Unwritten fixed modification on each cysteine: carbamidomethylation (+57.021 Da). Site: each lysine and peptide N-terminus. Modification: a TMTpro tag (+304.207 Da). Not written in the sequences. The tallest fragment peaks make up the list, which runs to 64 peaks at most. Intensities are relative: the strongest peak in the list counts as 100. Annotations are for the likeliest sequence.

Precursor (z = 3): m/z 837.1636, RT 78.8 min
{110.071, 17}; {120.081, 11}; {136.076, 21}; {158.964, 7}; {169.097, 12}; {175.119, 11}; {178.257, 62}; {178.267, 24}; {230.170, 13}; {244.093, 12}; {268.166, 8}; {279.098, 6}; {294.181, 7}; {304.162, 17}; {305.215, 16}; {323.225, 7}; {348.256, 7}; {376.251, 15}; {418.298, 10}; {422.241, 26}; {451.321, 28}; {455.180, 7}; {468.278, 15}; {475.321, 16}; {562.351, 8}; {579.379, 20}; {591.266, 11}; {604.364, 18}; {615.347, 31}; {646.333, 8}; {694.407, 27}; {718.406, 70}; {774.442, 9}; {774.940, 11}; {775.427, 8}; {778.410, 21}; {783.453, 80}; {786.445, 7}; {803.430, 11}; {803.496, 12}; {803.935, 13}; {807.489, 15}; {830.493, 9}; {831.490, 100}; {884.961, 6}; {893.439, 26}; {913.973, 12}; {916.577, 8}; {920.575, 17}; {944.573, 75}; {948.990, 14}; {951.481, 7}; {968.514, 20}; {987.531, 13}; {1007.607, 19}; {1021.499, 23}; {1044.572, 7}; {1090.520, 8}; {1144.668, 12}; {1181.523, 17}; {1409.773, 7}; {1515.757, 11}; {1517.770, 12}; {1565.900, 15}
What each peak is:
- H immonium, 110.071
- internal EN, 244.093
- internal PPV, 294.181
- whole tag, 305.215
- a1, 348.256
- b1, 376.251
- internal PPVQ, 422.241
- y1, 451.321
- b2, 475.321
- y2-NH3, 562.351
- y2, 579.379
- b3, 604.364
- internal PPVQHS, 646.333
- y3, 694.407
- b4, 718.406
- y11-H2O²⁺, 774.442
- y11-NH3²⁺, 774.940
- y11²⁺, 783.453
- b12-H2O²⁺, 786.445
- a5, 803.496
- y4, 807.489
- b5, 831.490
- a6, 916.577
- y5, 920.575
- b6, 944.573
- y6, 1007.607
- y7, 1144.668
- y11, 1565.900
Proposed sequence: AVENLIPPVQHSLLDQK
Confidence: very high, 99%
PTMs: only the fixed ones | Chemical formula: C101[13C]14H191N25[15N]4O32 | Explained intensity: 56% | Backbone bonds with an ion: 13 of 16 | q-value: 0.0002 | From protein: WD repeat-containing protein 7 (Wdr7, Q920I9) | Position in protein: 303-319 | Taxon: Mus musculus | Neutral mass: 2508.469 Da

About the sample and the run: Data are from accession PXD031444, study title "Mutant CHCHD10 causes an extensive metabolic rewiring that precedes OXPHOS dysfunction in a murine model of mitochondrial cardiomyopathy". The specimen is from Mus musculus. Conditions of this sample: material: heart. The enzyme used for digestion was trypsin. Data were collected with HCD fragmentation on Orbitrap Fusion Lumos.